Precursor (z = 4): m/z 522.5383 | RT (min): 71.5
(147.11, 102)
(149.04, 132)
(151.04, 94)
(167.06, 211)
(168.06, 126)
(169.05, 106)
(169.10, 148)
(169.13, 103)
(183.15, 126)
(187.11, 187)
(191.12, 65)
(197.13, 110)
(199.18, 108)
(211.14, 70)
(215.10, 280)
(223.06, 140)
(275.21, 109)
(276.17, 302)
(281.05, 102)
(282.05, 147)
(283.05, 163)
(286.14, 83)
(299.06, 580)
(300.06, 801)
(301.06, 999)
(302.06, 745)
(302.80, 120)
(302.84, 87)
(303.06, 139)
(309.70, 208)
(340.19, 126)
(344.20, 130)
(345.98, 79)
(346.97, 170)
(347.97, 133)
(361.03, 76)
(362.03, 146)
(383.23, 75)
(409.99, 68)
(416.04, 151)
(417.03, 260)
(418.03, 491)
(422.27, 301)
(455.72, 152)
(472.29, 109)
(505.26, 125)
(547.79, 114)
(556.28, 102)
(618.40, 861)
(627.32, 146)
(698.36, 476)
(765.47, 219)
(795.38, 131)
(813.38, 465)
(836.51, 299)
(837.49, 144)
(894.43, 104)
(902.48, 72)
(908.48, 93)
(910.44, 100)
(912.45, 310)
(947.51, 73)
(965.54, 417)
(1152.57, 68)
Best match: VDAANRLGDPLEAFPVFKK
Estimated probability: 99%
Close rivals: none in contention
Modified residues: none
Precursor error: +1.4 ppm
Bonds covered: 12 of 18
Source protein: N-alpha-acetyltransferase 40 (Naa40, Q8VE10)
Neutral mass: 2086.124 Da
Fragment annotation: 147.11 y_1+; 187.11 a_2+; 215.10 b_2+; 275.21 y_2+; 286.14 b_3+; 309.70 y_5++; 340.19 internal-PLE; 344.20 internal-FPV; 383.23 y_6++; 422.27 y_3+; 472.29 internal-PVFK; 505.26 b_10++; 618.40 y_5+; 627.32 b_6+; 765.47 y_6+; 836.51 y_7+; 894.43 b_9-H2O+; 912.45 b_9+; 965.54 y_8+

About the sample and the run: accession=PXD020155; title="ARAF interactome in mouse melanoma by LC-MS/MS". Sample organism: Mus musculus. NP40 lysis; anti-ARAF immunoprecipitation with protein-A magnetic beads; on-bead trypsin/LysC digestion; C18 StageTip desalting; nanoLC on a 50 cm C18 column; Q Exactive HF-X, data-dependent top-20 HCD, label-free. Sample conditions: strain: NRAS-mutated mouse melanoma cells; material: cultured melanoma cells; medium: HAM F-12 with 10% fetal bovine serum; extract: anti-ARAF immunoprecipitation, on-bead tryptic digest. The peptides come from proteins digested with trypsin. For these measurements the instrument was Q Exactive HF-X and fragmentation was done by HCD.